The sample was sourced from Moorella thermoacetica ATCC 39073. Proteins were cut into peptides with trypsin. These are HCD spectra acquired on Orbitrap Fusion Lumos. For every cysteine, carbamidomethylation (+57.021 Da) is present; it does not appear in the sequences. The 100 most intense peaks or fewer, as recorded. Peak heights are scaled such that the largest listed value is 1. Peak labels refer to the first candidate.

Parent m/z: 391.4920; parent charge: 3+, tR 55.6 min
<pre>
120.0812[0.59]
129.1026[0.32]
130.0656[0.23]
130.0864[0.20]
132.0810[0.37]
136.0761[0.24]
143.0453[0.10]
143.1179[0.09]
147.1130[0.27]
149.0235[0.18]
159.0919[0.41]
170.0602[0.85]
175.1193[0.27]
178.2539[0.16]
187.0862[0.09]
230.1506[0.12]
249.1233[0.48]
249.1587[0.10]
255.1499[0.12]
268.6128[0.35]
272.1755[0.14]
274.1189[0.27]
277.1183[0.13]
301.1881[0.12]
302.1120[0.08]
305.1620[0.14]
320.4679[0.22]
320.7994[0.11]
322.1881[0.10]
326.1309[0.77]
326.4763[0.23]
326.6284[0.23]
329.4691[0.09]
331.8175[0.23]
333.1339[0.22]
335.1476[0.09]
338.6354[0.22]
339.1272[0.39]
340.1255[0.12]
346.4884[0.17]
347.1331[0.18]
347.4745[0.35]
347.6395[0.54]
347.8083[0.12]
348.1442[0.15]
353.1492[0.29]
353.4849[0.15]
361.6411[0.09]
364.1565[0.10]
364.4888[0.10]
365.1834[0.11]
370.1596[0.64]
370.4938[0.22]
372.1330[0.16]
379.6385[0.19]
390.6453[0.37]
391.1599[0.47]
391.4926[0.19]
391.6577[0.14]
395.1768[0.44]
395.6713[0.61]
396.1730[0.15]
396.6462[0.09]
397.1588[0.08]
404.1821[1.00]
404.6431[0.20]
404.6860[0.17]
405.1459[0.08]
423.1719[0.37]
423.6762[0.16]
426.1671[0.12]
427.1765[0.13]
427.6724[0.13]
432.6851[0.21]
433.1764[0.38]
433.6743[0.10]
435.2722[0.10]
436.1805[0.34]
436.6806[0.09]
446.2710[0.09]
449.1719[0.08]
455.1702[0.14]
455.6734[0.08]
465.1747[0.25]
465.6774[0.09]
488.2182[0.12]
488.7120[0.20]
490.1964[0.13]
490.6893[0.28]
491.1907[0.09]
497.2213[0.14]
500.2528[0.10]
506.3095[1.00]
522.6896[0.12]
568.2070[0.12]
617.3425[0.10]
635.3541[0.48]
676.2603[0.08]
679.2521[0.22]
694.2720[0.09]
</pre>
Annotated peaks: y1 (147.1130), y3 (365.1834), y6^2 (379.6385), y7^2 (436.1805), y8^3 (353.1492), b2 (302.1120), b5 (679.2521), y1-18 (129.1026), y1-17 (130.0864), y2-64 (230.1506), y2-17 (277.1183), y3-64 (301.1881), y6-64 (694.2720), y6-64^2 (347.6395), y7-64^2 (404.1821), y7-18^2 (427.1765), y7-17^2 (427.6724), a2 (274.1189), p-64^3 (370.1596), p^3 (391.4926), imm. W (159.0919), y6-64^2 isotope (348.1442), y8^3 isotope (353.4849), p-64^3 isotope (370.4938), y7-64^2 isotope (404.6860), y7^2 isotope (436.6806)
Leading candidate: DWLPEEAM(ox)K with a calcium ion in place of two protons (+37.947 Da) (unlocalised)
Est. probability: 0.40